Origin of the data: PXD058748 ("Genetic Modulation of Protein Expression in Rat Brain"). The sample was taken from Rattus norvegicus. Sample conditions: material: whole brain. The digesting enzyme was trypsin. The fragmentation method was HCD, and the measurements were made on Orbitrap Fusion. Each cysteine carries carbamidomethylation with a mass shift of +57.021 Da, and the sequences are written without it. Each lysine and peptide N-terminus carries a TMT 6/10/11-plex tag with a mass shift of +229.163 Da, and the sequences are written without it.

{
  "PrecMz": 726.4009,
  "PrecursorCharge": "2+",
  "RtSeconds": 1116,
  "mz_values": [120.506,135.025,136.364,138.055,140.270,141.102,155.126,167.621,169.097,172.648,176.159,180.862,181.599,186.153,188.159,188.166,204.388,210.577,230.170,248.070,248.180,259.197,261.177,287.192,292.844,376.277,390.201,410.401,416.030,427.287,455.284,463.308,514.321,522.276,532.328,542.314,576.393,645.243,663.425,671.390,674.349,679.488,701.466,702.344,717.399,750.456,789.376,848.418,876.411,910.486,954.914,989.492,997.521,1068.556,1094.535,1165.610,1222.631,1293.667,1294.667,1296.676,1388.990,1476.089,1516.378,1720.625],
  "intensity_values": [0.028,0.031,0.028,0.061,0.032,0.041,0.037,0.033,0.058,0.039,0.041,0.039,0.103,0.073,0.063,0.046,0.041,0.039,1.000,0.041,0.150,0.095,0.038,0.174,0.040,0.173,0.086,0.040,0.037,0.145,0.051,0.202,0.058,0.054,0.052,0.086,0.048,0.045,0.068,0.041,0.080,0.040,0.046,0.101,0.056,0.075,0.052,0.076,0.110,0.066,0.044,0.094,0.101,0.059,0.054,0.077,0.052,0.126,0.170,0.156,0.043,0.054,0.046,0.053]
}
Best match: GPASCSSLSK
Assignment confidence: firm
Calculated monoisotopic mass: 1450.7856 Da | Bond coverage: 9 of 9 | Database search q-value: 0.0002 | Precursor neutral mass: 1450.787 Da | Order not fixed by the main ion series: none
Assigned peaks:
m/z 376.277: y1
m/z 463.308: y2
m/z 576.393: y3
m/z 663.425: y4
m/z 750.456: y5
m/z 910.486: y6
m/z 997.521: y7
m/z 1068.556: y8
m/z 1165.610: y9
m/z 287.192: b1
m/z 455.284: b3
m/z 542.314: b4
m/z 702.344: b5
m/z 789.376: b6
m/z 876.411: b7
m/z 989.492: b8
m/z 259.197: a1
m/z 427.287: a3
m/z 514.321: a4
m/z 674.349: a5
m/z 848.418: a7
m/z 717.399: parent-H2O²⁺
m/z 230.170: whole tag